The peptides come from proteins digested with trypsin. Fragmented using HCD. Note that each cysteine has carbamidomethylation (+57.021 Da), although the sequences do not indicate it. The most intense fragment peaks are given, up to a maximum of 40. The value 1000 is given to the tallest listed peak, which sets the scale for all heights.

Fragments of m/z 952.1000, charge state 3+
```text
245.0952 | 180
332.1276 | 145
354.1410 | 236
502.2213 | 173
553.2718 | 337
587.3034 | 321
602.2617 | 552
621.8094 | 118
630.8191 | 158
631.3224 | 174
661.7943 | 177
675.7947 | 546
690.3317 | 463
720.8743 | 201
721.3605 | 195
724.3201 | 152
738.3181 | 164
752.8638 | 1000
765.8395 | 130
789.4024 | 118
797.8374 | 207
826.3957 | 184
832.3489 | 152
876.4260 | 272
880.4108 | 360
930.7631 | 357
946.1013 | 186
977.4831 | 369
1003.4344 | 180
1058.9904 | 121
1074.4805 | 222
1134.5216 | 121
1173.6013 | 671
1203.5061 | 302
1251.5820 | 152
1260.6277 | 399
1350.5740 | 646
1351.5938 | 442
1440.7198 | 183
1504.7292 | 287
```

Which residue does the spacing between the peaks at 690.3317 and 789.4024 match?
The difference is 99.0707, which corresponds to valine (V), residue mass 99.0684.

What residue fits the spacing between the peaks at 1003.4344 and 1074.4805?
A gap of 71.0461 fits alanine (A), residue mass 71.0371.

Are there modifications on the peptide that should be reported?
Yes, the peptide carries oxidation on M14.

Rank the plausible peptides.
SEHGAQQHQAEFPM(ox)SPVTSVHGGTYR [99%]

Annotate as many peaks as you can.
int PM(ox): 245.0952
int PM(ox)S: 332.1276
b3: 354.1410
b9++: 502.2213
y5: 553.2718
y11++: 587.3034
b11++: 602.2617
y12-H2O++: 621.8094
y12++: 630.8191
y12++ iso1: 631.3224
b12++: 675.7947
y6: 690.3317
b13++: 724.3201
b7: 738.3181
y14++: 752.8638
y7: 789.4024
b14++: 797.8374
y15++: 826.3957
b15-H2O++: 832.3489
y8: 876.4260
prec-H2O+++: 946.1013
y9: 977.4831
b9: 1003.4344
y19++: 1058.9904
b10: 1074.4805
y11: 1173.6013
b11: 1203.5061
y12: 1260.6277
b12: 1350.5740
y14-CH4SO: 1440.7198
y14: 1504.7292

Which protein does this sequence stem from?
Leukocyte immunoglobulin-like receptor subfamily B member 4 (LILRB4, Q8NHJ6), residues 169 to 194.

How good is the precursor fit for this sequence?
The m/z calculates to 952.1036, so the error is -3.8 ppm.

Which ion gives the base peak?
It is y14++ at m/z 752.8638: the last 14 residues (PMSPVTSVHGGTYR), charge 2+.

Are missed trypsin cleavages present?
No.